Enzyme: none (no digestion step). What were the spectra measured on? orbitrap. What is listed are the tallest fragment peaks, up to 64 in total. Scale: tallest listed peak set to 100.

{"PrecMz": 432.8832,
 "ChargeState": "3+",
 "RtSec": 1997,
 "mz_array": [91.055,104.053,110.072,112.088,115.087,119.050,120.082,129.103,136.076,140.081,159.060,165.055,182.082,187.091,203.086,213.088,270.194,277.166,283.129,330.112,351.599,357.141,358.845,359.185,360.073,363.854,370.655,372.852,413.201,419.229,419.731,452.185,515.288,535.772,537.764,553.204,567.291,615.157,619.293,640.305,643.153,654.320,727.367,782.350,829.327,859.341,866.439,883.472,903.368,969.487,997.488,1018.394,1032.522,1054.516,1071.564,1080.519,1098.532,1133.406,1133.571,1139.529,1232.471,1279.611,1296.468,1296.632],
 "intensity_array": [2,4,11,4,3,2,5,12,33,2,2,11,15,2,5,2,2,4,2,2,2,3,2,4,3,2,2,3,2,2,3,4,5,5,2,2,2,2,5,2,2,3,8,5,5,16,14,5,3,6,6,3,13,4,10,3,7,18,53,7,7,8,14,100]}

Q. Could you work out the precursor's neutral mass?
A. Neutral mass = 3 × (m/z − 1.00728) = 1295.628 Da.

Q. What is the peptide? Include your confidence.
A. RAMRPDRMTY - high, 99%

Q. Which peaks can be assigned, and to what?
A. 104.053: Imm-M, 112.088: Imm-R-NH3, 136.076: Imm-Y, 182.082: y1, 283.129: y2, 359.185: b3, 515.288: b4, 727.367: b6, 782.350: y6, 866.439: b7-NH3, 883.472: b7, 997.488: b8-NH3, 1098.532: b9-NH3, 1296.632: parent

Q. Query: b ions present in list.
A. b3, b4, b6 and b7.

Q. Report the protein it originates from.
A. Dynein axonemal heavy chain 9 (DNAH9, Q9NYC9), residues 3855 to 3864; it is shared, with other genes numbering 1.

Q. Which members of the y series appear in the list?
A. y1, y2 and y6.

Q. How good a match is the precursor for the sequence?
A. We calculate m/z 432.8815, so the error is +3.9 ppm.